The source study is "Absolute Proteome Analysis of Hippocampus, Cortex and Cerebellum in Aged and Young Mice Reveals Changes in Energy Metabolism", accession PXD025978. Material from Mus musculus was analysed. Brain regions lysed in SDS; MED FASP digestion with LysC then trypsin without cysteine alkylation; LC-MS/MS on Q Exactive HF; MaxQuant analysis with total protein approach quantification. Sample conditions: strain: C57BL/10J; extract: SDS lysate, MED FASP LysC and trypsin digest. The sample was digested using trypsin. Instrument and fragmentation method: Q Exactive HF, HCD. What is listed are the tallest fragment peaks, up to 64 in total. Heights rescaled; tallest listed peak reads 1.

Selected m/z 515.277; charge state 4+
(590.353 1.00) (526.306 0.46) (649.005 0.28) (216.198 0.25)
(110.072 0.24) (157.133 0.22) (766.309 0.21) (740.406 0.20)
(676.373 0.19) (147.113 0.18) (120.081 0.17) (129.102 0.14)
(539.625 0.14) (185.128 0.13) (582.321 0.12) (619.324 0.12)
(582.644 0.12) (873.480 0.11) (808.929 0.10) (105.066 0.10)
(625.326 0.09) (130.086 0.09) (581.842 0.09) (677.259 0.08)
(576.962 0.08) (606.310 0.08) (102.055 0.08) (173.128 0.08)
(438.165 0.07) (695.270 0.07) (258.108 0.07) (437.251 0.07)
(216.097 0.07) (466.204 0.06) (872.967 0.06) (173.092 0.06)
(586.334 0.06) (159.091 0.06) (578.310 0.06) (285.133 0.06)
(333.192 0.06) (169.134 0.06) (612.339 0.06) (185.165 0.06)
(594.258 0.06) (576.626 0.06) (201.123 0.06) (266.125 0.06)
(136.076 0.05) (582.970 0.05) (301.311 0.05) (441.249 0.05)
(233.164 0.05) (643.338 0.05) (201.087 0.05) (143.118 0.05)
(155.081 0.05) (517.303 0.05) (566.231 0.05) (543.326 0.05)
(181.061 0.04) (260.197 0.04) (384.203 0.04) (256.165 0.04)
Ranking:
* IAEGAHQGDPLSRYIFRK, high, 90%
Modified residues: none
Formula: C92H144N28O26
Calculated monoisotopic mass: 2057.0807 Da
Explained intensity: 53%
Bonds covered: 8 of 17
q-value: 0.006
Species: Mus musculus
Fragment matches: y9++ = 590.353, y17+++ = 649.005, Imm-H = 110.072, a2 = 157.133, y12++ = 740.406, y11++ = 676.373, y1 = 147.113, Imm-F = 120.081, y1-H2O = 129.102, y13+++ = 539.625, b2 = 185.128, y13++ = 808.929, y16+++ = 625.326, y1-NH3 = 130.086, y9-NH3++ = 581.842, Imm-E = 102.055, internal LS-CO = 173.128, internal AEG = 258.108, y15++ = 872.967, internal AE-CO = 173.092, internal LS = 201.123, internal HQ = 266.125, Imm-Y = 136.076, internal AE = 201.087